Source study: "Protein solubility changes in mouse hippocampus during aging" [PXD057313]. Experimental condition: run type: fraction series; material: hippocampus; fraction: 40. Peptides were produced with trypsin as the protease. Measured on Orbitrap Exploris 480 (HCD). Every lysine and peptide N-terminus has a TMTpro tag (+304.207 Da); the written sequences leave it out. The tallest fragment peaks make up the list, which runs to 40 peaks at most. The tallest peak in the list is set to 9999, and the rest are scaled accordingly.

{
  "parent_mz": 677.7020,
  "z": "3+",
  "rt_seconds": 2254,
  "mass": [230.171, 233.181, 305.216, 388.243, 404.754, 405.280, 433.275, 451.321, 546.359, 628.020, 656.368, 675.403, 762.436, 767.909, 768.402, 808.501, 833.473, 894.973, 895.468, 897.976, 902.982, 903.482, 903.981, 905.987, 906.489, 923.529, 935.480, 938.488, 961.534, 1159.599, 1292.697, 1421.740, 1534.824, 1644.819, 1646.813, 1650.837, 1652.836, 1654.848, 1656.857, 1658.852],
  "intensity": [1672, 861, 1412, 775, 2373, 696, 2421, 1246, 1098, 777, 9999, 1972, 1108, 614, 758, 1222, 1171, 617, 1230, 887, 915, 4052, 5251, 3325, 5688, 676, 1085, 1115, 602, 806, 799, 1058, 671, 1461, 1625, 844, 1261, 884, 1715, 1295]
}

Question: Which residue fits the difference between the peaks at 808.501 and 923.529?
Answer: A residue mass of 115.027, that of aspartate (D), matches the observed gap of 115.028.

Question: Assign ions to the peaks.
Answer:
whole tag	305.216
y4 2+	404.754
a1	405.280
b1	433.275
y1	451.321
b2	546.359
precursor-CH4SO 3+	656.368
b3	675.403
b4	762.436
y4	808.501
b5	833.473
y5	923.529
b6	961.534
b8-CH4SO	1159.599
y9-CH4SO	1292.697
y10-CH4SO	1421.740
y11-CH4SO	1534.824

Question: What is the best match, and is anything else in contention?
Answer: QLESAQM(ox)DSNRK
How sure: 99%

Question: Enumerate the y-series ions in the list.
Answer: y1, y4 and y5.

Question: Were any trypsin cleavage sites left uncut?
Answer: 1 in total, after R11.